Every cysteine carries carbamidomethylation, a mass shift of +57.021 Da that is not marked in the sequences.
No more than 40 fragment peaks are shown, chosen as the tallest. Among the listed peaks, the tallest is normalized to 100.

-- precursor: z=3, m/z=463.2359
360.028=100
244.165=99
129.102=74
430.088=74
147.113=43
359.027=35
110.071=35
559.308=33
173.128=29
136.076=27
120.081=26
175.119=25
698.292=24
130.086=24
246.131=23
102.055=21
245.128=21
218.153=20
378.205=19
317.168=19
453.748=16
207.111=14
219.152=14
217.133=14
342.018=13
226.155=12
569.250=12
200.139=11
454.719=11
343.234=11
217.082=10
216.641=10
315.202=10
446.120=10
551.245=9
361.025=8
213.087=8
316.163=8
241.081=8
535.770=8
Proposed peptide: EEAKEEISEVPK
Confidence: 90%
Mods: none
Calculated monoisotopic mass: 1386.6878 Da
Precursor error: -1.4 ppm
Intensity explained: 37%
Cleavages seen: 4 of 11
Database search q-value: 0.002
Protein match: SWI/SNF complex subunit SMARCC2 (Smarcc2, Q6PDG5)
Observed mass: 1386.686 Da
Order not shown by the fragments: E1-I7, S8-E9
Identified fragments: 147.113 (y(1)), 244.165 (y(2)), 343.234 (y(3)), 559.308 (y(5)), 129.102 (y(1)-18), 130.086 (y(1)-17), 226.155 (y(2)-18), 241.081 (b(2)-18), 569.250 (b(5)-18), 698.292 (b(6)-18), 102.055 (a(1))

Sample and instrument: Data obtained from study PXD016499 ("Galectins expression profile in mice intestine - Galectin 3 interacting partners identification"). Material from Mus musculus was analysed. Experimental condition: strain: C57BL/6; material: jejunum enterocytes. Digest: trypsin. Fragmentation type: HCD.